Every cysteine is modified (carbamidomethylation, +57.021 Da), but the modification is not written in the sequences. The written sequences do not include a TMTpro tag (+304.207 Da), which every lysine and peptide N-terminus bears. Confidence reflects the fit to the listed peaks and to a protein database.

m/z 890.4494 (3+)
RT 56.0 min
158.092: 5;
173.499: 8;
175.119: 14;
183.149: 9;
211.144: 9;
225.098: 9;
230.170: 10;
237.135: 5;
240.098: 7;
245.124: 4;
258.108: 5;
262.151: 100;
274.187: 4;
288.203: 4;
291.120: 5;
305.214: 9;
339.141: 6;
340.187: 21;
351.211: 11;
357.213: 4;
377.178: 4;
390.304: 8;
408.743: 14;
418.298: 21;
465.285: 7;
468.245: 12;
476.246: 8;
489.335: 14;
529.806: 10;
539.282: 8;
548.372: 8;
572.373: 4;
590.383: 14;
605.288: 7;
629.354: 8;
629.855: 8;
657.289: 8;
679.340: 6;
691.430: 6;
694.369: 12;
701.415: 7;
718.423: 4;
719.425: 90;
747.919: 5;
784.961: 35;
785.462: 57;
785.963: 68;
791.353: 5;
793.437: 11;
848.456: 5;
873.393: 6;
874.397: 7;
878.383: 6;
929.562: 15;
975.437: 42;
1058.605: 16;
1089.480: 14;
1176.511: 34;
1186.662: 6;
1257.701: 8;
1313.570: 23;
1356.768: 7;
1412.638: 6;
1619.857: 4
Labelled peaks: 175.119: y1 +R; 262.151: y2 +S; 377.178: y3 +D; 476.246: y4 +V; 605.288: y5 +E; 791.353: y7 +GE; 878.383: y8 +S; 975.437: y9 +P; 1089.480: y10 +N; 1176.511: y11 +S; 1313.570: y12 +H; 657.289: y12²⁺; 1412.638: y13 +V; 418.298: b1 +L; 489.335: b2 +A; 590.383: b3 +T; 719.425: b4 +E; 929.562: b6 +PL; 1058.605: b7 +E; 1186.662: b8 +Q; 1257.701: b9 +A; 1356.768: b10 +V; 158.092: y1-NH3; 245.124: y2-NH3; 572.373: b3-H2O; 701.415: b4-H2O; 390.304: a1; 691.430: a4; 183.149: int. PL-CO; 211.144: int. PL; 225.098: int. HS; 237.135: int. VH; 240.098: int. EQ-H2O; 258.108: int. EQ; 339.141: int. HSN; 340.187: int. EPL; 468.245: int. PLEQ; 539.282: int. PLEQA; 305.214: whole tag
Proposed peptide: LATEPLEQAVHSNPSGEEVDSR (99%)
Elemental formula: C106[13C]7H182N30[15N]2O42
Monoisotopic mass: 2668.3265 Da
Matched intensity: 65%
Residues whose order the peaks leave open: P5-L6, G16-E17

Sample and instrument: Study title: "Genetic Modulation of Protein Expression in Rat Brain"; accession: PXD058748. Organism: Rattus norvegicus. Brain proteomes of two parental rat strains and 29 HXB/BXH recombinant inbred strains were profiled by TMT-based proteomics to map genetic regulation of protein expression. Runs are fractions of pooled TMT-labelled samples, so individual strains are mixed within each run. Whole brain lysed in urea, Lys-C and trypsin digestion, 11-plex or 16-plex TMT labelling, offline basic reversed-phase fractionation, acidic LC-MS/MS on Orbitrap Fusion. Experimental condition: material: whole brain. Enzyme: trypsin. The fragmentation method was HCD, and the measurements were made on Orbitrap Fusion.